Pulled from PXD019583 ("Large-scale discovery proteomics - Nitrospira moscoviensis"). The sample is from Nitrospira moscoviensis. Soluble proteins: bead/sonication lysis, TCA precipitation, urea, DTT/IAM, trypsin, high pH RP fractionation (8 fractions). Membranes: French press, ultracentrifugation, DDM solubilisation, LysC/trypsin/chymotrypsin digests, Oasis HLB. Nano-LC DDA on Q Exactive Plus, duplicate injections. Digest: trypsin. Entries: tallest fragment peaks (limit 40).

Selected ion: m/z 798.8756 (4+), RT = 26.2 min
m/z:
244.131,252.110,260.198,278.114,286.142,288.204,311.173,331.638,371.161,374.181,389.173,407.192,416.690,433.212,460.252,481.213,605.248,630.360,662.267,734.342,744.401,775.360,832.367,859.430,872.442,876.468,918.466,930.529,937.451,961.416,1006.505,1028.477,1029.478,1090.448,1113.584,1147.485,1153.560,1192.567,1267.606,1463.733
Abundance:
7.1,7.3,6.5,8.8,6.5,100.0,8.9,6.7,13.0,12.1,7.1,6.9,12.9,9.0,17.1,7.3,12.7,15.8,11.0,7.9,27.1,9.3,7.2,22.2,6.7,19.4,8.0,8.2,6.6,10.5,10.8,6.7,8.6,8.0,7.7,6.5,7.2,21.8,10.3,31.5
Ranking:
* HNHTDGLGEEGPNGEGKPVNFFDNGIGDIR, probability 99%
Chemical formula: C136H202N42O48
Precursor error: +2.4 ppm
Matched intensity: 71%
Organism: Nitrospira moscoviensis
Neutral mass: 3191.473 Da
Peak labels: 252.110 b2; 286.142 int(DGL); 288.204 y2; 311.173 int(PVN); 331.638 b6^2; 371.161 b3-H2O; 389.173 b3; 416.690 b8^2; 460.252 y4; 481.213 b9^2; 605.248 b5; 630.360 y6; 662.267 b6; 744.401 y7; 775.360 b7; 832.367 b8; 859.430 y8; 961.416 b9; 1006.505 y9; 1090.448 b10; 1147.485 b11; 1153.560 y10; 1267.606 y11; 1463.733 y13